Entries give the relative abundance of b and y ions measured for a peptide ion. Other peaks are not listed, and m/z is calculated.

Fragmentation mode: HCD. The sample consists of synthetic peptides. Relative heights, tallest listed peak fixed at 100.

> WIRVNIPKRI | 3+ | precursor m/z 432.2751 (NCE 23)
257.179, 27.27 "y4^2"
335.195, 18.18 "b5^2"
498.327, 27.27 "y8^2"
513.351, 100.00 "y4"
554.869, 54.54 "y9^2"
582.362, 18.18 "b9^2"
669.383, 54.54 "b5"
782.467, 9.09 "b6"

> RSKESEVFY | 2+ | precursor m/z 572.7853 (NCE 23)
182.081, 12.00 "y1"
329.150, 54.98 "y2"
359.180, 2.00 "b6^2"
372.235, 1.00 "b3"
408.714, 27.00 "b7^2"
428.218, 2.00 "y3"
482.248, 100.00 "b8^2"
501.278, 3.00 "b4"
557.261, 1.00 "y4"
588.310, 3.00 "b5"
717.353, 14.00 "b6"
816.421, 62.01 "b7"
963.489, 11.00 "b8"

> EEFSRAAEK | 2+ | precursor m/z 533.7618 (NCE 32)
147.113, 49.00 "y1"
259.092, 31.01 "b2"
276.155, 16.00 "y2"
404.719, 29.00 "y7^2"
418.230, 14.00 "y4"
469.241, 31.01 "y8^2"
661.363, 36.01 "y6"
791.368, 34.01 "b7"
808.431, 100.00 "y7"
920.411, 81.98 "b8"
937.474, 17.00 "y8"

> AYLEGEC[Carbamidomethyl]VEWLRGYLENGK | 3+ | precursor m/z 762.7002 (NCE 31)
147.113, 8.00 "y1"
204.134, 24.00 "y2"
224.114, 1.00 "y4^2"
235.108, 100.00 "b2"
318.177, 25.00 "y3"
348.192, 23.00 "b3"
447.220, 11.00 "y4"
477.234, 3.00 "b4"
560.304, 9.00 "y5"
618.330, 7.00 "y10^2"
682.852, 9.00 "y11^2"
723.367, 2.00 "y6"
732.386, 5.00 "y12^2"
780.389, 6.00 "y7"
812.401, 14.00 "y13^2"
876.922, 4.00 "y14^2"
905.433, 40.99 "y15^2"
936.490, 7.00 "y8"
969.954, 26.00 "y16^2"
1026.496, 15.00 "y17^2"
1049.574, 7.00 "y9"
1235.653, 8.00 "y10"
1364.696, 7.00 "y11"
1463.764, 2.00 "y12"